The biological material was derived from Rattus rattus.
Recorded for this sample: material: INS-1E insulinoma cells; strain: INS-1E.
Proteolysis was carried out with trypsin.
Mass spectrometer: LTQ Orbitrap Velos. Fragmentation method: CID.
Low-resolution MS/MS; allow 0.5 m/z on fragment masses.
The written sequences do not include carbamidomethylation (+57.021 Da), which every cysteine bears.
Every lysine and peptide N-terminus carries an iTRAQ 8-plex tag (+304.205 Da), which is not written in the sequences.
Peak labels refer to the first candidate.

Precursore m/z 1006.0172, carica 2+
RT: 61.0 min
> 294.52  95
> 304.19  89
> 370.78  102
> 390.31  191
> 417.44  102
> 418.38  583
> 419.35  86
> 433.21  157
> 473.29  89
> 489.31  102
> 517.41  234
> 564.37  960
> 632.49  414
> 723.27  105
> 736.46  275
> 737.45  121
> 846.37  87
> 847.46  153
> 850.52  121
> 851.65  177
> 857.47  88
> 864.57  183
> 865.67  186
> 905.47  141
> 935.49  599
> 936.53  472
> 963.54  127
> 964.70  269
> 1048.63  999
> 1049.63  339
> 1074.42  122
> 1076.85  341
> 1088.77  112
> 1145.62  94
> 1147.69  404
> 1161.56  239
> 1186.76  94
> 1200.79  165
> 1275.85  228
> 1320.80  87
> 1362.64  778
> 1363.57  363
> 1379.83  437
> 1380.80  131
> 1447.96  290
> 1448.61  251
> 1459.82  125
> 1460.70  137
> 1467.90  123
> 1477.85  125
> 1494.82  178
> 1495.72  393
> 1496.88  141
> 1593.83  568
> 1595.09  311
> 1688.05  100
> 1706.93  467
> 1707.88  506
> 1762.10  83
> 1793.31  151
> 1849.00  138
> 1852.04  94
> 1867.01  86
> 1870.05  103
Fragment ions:
  564.37 y4+
  736.46 y6+ +GD
  864.57 y7+ +Q
  935.49 y8+ +A
  1048.63 y9+ +L
  1161.56 y10+ +L
  1379.83 y11+ +W(+31.99)
  1494.82 y12+ +D
  1593.83 y13+ +V
  418.38 b1+ +L
  517.41 b2+ +V
  632.49 b3+ +D
  850.52 b4+ +W(+31.99)
  963.54 b5+ +L
  1076.85 b6+ +L
  1147.69 b7+ +A
  1275.85 b8+ +Q
  1447.96 b10+ +GD
  846.37 y7-H2O+
  847.46 y7-NH3+
  390.31 a1+
  419.35 b1+ isotope
  737.45 y6+ isotope
  1049.63 y9+ isotope
  1380.80 y11+ isotope
Call: LVDW(+31.99)LLAQGDCQTR (0.90)
Modified residues: dioxidation on W4 | Elemental formula: C79[13C]7H139N24[15N]O28S | Calculated monoisotopic mass: 2010.0147 Da | Error: +2.5 ppm | Intensity explained: 53% | Bonds covered: 9 of 13 | Stretches of unproven order: G9-D10, C11-R14